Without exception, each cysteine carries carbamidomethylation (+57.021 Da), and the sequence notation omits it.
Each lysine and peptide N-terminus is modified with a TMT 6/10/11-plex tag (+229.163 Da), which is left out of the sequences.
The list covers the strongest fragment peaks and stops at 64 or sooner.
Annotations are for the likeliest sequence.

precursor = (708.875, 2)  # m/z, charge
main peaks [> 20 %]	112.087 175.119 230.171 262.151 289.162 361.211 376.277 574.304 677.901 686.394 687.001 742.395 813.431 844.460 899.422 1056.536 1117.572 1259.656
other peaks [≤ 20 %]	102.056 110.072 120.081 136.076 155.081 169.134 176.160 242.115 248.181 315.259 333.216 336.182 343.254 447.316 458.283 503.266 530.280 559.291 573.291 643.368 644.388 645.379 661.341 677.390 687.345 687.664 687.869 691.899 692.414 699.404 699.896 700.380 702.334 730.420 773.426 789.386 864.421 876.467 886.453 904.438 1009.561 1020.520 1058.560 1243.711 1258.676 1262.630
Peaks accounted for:
- 175.119: y1+
- 289.162: y2+
- 844.460: y7+
- 1056.536: y9+
- 361.211: b1+
- 573.291: b3+
- 702.334: b4+
- 886.453: b6+
- 333.216: a1+
- 102.056: immonium E
- 112.087: immonium R-NH3
- 230.171: cleaved tag
Best candidate: MPDELALENR (confidence 99%)
Elemental formula: C57[13C]4H102N15[15N]O20S; Monoisotopic mass: 1415.7282 Da; Matched intensity: 31%; Bonds covered: 6 of 9; Organism: Rattus norvegicus; Neutral mass: 1415.735 Da

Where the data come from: Organism: Rattus norvegicus. The sample: material: adenohypophysis; multiplexed conditions: negative control and GnRH (gonadorelin) treated. Digest: trypsin. Acquisition: HCD on Q Exactive HF.